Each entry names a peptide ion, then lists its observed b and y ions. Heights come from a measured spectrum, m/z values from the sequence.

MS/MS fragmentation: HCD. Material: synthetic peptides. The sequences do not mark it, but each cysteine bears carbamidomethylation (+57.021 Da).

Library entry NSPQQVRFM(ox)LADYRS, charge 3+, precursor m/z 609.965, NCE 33
mz:106.050 int:3 = y1
mz:202.082 int:16 = b2
mz:262.151 int:1 = y2
mz:299.135 int:3 = b3
mz:306.143 int:1 = y5(2+)
mz:425.214 int:100 = y3
mz:540.241 int:5 = y4
mz:587.787 int:15 = y9(2+)
mz:611.278 int:7 = y5
mz:637.322 int:19 = y10(2+)
mz:701.351 int:43 = y11(2+)
mz:702.340 int:6 = b12(2+)
mz:724.362 int:8 = y6
mz:765.380 int:34 = y12(2+)
mz:813.906 int:59 = y13(2+)
mz:857.422 int:2 = y14(2+)
mz:1018.466 int:2 = y8

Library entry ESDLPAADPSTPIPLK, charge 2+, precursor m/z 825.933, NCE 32
mz:147.113 int:7 = y1
mz:217.082 int:3 = b2
mz:260.197 int:3 = y2
mz:332.109 int:54 = b3
mz:357.250 int:49 = y3
mz:426.763 int:2 = y8(2+)
mz:445.193 int:4 = b4
mz:542.246 int:2 = b5
mz:567.386 int:25 = y5
mz:603.840 int:27 = y12(2+)
mz:613.283 int:1 = b6
mz:660.382 int:2 = y13(2+)
mz:668.434 int:6 = y6
mz:684.320 int:2 = b7
mz:755.466 int:3 = y7
mz:799.347 int:2 = b8
mz:852.519 int:100 = y8
mz:967.546 int:19 = y9
mz:1038.583 int:21 = y10
mz:1109.620 int:16 = y11
mz:1206.673 int:95 = y12
mz:1319.757 int:1 = y13
mz:1434.784 int:1 = y14

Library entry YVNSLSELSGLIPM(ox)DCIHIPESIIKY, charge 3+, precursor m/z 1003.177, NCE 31
mz:263.139 int:28 = b2
mz:310.176 int:32 = y2
mz:377.182 int:19 = b3
mz:423.260 int:8 = y3
mz:464.214 int:20 = b4
mz:577.298 int:5 = b5
mz:849.472 int:67 = y7
mz:866.426 int:100 = y14(2+)
mz:922.968 int:21 = y15(2+)
mz:1051.537 int:26 = y18(2+)
mz:1108.079 int:8 = y19(2+)
mz:1216.116 int:19 = y21(2+)
mz:1731.844 int:9 = y14

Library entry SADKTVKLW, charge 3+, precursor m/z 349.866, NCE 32
mz:159.076 int:39 = b2
mz:205.097 int:100 = y1
mz:318.181 int:42 = y2
mz:387.747 int:15 = y6(2+)
mz:445.261 int:7 = y7(2+)
mz:446.276 int:57 = y3
mz:480.779 int:8 = y8(2+)
mz:503.246 int:9 = b5
mz:545.345 int:14 = y4
mz:646.392 int:21 = y5
mz:774.487 int:6 = y6

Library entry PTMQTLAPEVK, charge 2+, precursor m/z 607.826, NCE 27
mz:147.113 int:24 = y1
mz:199.108 int:66 = b2
mz:246.181 int:50 = y2
mz:330.148 int:13 = b3
mz:375.224 int:3 = y3
mz:443.256 int:4 = y8(2+)
mz:458.207 int:35 = b4
mz:472.277 int:99 = y4
mz:508.776 int:11 = y9(2+)
mz:543.314 int:56 = y5
mz:559.254 int:14 = b5
mz:656.398 int:41 = y6
mz:672.339 int:17 = b6
mz:743.376 int:32 = b7
mz:757.445 int:86 = y7
mz:885.504 int:60 = y8
mz:969.471 int:22 = b9
mz:1016.544 int:100 = y9
mz:1068.539 int:6 = b10
mz:1117.592 int:55 = y10